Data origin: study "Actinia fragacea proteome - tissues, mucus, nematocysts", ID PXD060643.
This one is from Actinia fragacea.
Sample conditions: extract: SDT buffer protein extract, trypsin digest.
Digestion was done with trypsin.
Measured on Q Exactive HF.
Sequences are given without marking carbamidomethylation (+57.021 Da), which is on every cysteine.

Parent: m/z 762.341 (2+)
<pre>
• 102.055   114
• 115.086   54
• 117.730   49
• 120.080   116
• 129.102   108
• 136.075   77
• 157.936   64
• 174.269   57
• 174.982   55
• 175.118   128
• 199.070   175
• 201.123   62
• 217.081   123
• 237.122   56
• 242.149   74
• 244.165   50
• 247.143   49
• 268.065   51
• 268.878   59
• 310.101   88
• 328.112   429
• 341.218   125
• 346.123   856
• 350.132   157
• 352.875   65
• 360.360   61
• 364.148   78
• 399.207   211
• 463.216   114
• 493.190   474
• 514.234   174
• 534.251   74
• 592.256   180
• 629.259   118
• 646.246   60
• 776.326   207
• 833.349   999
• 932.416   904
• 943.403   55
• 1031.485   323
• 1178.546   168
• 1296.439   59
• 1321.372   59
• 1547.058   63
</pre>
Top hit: (ac)-SSEFVVGFDDSHR
Est. probability: 0.99
Runners-up: none close
Elemental formula: C66H94N18O24
Theoretical neutral mass: 1522.6688 Da
Share of listed intensity explained: 78%
Backbone bonds with an ion: 10 of 12
Source protein: Microtubule-associated protein Jupiter (LOC116295621, A0A6P8HVG6)
Location: 2-14
Annotated peaks:
  833.349 y7
  932.416 y8
  346.123 b3
  493.190 b4
  328.112 b3-H2O
  1031.485 y9
  399.207 y3
  776.326 y6
  592.256 b5
  199.070 b2-H2O
  514.234 y4
  1178.546 y10
  175.118 y1
  217.081 b2
  629.259 y5
  120.080 Imm-F
  463.216 int SEFV
  102.055 a1
  364.148 int SEF
  247.143 int FV